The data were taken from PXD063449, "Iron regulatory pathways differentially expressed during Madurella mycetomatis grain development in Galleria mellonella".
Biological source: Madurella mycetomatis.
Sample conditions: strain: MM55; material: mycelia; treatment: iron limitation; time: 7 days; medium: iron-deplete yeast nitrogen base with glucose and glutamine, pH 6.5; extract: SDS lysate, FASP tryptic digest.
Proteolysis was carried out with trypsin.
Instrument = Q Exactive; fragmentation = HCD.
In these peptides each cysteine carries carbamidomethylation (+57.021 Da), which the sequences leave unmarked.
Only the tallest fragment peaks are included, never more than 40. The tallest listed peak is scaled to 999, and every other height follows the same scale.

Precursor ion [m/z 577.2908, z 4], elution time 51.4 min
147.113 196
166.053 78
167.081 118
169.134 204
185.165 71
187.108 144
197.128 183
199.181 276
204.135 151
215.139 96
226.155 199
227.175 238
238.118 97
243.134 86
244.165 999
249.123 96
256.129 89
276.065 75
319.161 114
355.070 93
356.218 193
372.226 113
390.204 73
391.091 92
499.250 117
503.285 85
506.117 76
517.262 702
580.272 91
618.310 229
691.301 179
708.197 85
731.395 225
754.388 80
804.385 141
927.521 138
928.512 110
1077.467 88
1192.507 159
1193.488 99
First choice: LLEFPSALDDCDMAIKKDPK
Certainty: fairly confident, 90%
PTMs: only the fixed ones | Molecular formula: C101H164N24O33S2 | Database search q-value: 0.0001 | Neutral mass: 2305.134 Da | Order not shown by the fragments: P5-D18
Fragment assignments:
y1 147.113
a2 199.181
y2-18 226.155
b2 227.175
internal PSA-18 238.118
y2 244.165
internal PSA 256.129
b3 356.218
internal KKD 372.226
internal LEF 390.204
internal DDC 391.091
b4 503.285
internal DDCD 506.117